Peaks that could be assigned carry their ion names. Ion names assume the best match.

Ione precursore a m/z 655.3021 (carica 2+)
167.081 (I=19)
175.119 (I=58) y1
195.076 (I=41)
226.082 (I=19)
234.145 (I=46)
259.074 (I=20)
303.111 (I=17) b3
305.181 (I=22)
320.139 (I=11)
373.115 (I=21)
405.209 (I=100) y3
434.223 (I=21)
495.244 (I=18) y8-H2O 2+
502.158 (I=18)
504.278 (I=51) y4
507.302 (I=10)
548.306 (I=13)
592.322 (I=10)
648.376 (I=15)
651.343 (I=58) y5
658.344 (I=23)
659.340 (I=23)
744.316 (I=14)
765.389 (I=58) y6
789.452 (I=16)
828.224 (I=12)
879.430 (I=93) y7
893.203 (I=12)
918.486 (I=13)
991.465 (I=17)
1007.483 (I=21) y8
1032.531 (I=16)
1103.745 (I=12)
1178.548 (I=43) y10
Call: MGNQNNFVTER
How sure: 0.99
Calculated monoisotopic mass: 1308.5881 Da; Share of listed intensity explained: 54%; Backbone bonds with an ion: 8 of 10; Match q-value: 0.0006; Observed mass: 1308.590 Da; Stretches of unproven order: G2-N3, T9-E10

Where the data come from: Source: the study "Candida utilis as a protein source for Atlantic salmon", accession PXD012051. The sample was sourced from Salmo salar. Recorded for this sample: material: blood plasma. Enzymatic digestion was performed using trypsin. Recorded on Q Exactive.